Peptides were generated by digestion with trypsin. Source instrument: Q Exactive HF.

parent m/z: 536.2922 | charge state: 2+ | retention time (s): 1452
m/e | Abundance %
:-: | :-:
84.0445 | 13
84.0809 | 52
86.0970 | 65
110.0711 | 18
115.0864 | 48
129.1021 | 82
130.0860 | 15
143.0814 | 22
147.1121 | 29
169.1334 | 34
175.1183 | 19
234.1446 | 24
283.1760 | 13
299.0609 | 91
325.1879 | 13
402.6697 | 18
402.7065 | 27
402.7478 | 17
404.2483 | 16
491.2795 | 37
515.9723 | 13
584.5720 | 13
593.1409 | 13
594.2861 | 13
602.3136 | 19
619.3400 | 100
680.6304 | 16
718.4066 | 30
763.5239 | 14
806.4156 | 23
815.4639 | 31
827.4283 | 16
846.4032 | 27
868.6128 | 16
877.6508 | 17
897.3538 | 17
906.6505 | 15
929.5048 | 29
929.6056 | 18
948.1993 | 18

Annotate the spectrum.
y1 = 147.1121, y2 = 234.1446, y4 = 404.2483, y5 = 491.2795, y6 = 619.3400, y7 = 718.4066, y8 = 815.4639, y10 = 929.5048, b2 = 143.0814, y1-H2O = 129.1021, y1-NH3 = 130.0860, y6-NH3 = 602.3136, a2 = 115.0864, internal-PVQ = 325.1879, imm. Q-NH3 = 84.0445, imm. K-NH3 = 84.0809

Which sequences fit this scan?
AAGGPVQSAVSK
Match confidence: firm
Competing matches: none in contention

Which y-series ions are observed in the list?
y1, y2, y4, y5, y6, y7, y8 and y10.